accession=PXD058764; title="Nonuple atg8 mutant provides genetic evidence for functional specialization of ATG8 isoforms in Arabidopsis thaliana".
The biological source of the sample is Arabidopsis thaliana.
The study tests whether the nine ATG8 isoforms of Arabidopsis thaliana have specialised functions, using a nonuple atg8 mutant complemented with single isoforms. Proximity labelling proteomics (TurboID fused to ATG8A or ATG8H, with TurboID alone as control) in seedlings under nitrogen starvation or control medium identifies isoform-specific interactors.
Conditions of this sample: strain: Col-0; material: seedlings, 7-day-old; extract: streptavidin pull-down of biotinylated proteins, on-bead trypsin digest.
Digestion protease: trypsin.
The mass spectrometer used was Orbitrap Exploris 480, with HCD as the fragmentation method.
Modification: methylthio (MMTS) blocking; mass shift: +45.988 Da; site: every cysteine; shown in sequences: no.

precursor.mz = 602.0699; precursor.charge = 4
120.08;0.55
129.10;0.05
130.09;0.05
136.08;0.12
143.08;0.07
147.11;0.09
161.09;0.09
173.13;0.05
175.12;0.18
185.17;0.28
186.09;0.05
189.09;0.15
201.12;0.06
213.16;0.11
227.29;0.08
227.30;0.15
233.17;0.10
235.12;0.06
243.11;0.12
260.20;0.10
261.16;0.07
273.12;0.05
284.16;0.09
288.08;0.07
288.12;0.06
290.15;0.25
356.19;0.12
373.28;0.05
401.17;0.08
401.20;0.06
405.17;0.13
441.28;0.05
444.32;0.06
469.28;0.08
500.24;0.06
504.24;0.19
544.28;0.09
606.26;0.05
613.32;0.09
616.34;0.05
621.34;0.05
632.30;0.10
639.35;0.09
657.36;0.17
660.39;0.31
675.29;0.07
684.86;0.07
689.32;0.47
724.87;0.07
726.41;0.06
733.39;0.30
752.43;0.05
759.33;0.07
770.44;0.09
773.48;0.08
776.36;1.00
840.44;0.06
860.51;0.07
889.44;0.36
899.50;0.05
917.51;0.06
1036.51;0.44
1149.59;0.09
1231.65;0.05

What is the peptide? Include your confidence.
{"VLDN[Deamidated]GLLVDPHDQQSISEALLK": "95%"}

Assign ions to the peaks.
y1+ +K = 147.11, y2+ +L = 260.20, y3+ +L = 373.28, y4+ +A = 444.32, y6+ +SE = 660.39, y7+ +I = 773.48, y8+ +S = 860.51, y11+ +DQQ = 1231.65, y12++ +H = 684.86, y13++ +P = 733.39, y15++ +VD = 840.44, b2+ +VL = 213.16, b5+ +DN[Deamidated]G = 500.24, b6+ +L = 613.32, b7+ +L = 726.41, y1-H2O+ = 129.10, y1-NH3+ = 130.09, y13-NH3++ = 724.87, a2+ = 185.17, int. DN[Deamidated]G = 288.08, int. SEA = 288.12, int. LDN[Deamidated]G = 401.17, int. ISEA = 401.20, int. PHDQQ = 606.26

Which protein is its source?
Sucrose-phosphate synthase 1 (SPS1, Q94BT0), residues 609 to 630.

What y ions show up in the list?
y1, y2, y3, y4, y6, y7, y8, y11, y12, y13 and y15.